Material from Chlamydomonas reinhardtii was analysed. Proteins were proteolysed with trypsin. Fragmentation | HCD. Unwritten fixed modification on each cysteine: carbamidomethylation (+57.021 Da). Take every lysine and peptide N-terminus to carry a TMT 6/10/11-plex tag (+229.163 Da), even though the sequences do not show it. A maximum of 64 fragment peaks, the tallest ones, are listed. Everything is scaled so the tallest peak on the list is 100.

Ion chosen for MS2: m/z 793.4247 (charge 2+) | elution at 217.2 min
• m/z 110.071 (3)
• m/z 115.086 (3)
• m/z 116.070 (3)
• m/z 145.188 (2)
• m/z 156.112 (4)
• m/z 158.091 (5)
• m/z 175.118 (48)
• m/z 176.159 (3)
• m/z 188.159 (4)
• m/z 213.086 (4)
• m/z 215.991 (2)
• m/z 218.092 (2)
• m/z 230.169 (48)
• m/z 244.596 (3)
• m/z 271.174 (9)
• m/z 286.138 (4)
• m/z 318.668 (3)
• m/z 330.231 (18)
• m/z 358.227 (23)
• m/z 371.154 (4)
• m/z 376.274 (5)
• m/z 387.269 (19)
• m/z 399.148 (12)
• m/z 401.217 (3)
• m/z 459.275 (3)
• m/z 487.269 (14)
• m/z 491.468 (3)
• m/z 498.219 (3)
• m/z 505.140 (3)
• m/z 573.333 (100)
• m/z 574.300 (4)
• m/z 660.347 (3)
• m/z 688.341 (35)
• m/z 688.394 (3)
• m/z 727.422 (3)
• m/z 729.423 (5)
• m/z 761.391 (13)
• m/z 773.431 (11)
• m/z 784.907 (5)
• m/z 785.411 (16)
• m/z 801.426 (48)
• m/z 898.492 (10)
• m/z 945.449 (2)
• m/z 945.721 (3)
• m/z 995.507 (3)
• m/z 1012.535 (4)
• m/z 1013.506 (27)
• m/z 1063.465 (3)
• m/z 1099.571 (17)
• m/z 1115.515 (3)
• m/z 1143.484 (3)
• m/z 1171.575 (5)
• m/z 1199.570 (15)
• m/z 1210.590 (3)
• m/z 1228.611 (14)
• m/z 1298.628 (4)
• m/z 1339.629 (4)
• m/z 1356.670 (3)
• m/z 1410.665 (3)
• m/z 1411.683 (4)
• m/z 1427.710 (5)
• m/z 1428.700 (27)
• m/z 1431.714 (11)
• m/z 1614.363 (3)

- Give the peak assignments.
  - y5, 573.333
- y1, 175.118
- cleaved tag, 230.169
- b5, 801.426
- b4, 688.341
- b7, 1013.506
- b1, 358.227
- y3, 387.269
- a1, 330.231
- y10, 1099.571
- y7, 785.411
- b9, 1199.570
- y11, 1228.611
- b2, 487.269
- internal PDGE, 399.148
- a5, 773.431
- y2-NH3, 271.174
- precursor-NH3^2, 784.907
- y1-NH3, 158.091
- a9, 1171.575
- b3, 574.300
- b10, 1298.628
- internal PD, 213.086
- y9, 1012.535
- internal GEV, 286.138
- a2, 459.275
- y11-H2O, 1210.590
- a4, 660.347
- internal PDGEV, 498.219

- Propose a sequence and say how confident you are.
  * QESNLPDGEVLR: very strong

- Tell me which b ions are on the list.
  b1, b2, b3, b4, b5, b7, b9 and b10.

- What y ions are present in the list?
  y1, y3, y5, y7, y9, y10 and y11.

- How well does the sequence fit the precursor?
  From the calculated m/z, 793.4228, an error of +2.4 ppm follows.

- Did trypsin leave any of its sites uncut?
  No, none.